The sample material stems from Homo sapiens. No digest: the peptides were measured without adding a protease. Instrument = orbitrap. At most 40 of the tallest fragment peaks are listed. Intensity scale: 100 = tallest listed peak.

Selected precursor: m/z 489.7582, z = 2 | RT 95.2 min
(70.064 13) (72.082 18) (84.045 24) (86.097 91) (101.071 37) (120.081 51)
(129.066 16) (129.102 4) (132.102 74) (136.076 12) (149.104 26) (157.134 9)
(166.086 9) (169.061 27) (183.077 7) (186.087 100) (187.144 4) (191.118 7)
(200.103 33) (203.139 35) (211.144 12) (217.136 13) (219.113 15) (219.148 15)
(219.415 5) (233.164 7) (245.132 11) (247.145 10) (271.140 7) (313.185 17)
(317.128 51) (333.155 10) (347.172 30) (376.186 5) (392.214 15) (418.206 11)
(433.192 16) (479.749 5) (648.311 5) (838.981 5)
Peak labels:
132.102,y1
203.139,y2
186.087,b2
317.128,b3
648.311,b6
313.185,y3-H2O
169.061,b2-NH3
191.118,int FA-CO
200.103,int AQ
217.136,int MI-CO
219.113,int FA
245.132,int MI
271.140,int AQA
347.172,int FAQ
418.206,int FAQA
84.045,imm Q-NH3
86.097,imm L/I
101.071,imm Q
120.081,imm F
Peptide: GQMIFAQAL
Conf.: very high
Modifications: none; Formula: C44H71N11O12S; Precursor error: +1.4 ppm; Bonds covered: 5 of 8; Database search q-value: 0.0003; Source protein: Cysteine protease ATG4B (ATG4B, Q9Y4P1); Residues: 79-87; Measured neutral mass: 977.502 Da